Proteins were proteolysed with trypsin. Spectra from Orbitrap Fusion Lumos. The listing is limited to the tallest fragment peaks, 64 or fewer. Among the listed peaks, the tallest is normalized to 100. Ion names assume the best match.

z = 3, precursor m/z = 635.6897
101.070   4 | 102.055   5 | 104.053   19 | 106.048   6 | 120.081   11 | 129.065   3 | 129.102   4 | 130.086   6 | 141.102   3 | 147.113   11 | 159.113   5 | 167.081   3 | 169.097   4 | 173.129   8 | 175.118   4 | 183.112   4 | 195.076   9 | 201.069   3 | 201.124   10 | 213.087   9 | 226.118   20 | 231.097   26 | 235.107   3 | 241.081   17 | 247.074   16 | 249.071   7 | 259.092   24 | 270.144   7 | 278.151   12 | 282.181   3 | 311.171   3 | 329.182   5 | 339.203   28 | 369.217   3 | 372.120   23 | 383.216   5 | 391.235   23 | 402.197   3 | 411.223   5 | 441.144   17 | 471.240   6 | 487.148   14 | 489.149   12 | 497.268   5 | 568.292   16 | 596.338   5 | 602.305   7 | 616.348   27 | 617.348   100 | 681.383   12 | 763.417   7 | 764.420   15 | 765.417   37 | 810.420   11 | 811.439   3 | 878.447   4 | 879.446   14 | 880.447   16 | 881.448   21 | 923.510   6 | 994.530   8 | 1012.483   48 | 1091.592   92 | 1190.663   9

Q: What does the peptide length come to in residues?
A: Its length is 18 residues.

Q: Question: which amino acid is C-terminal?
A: Arginine (R).

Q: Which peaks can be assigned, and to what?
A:
y10 1091.592
y5 568.292
y6 681.383
y7 810.420
b2 201.124
y11 1190.663
a2 173.129
y9 994.530
b6 602.305
b3-H2O 270.144
y8 923.510
imm(E) 102.055
internal QSI 329.182
internal PALE 411.223
b5-H2O 497.268
y3 383.216
y1 175.118
b2-H2O 183.112
imm(Q) 101.070
b4-H2O 369.217
internal PAL 282.181
internal SSVQ 402.197
internal QSI-H2O 311.171

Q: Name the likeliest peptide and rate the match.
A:
1) ISSVQSIVPALEIANAHR (prob. 99%)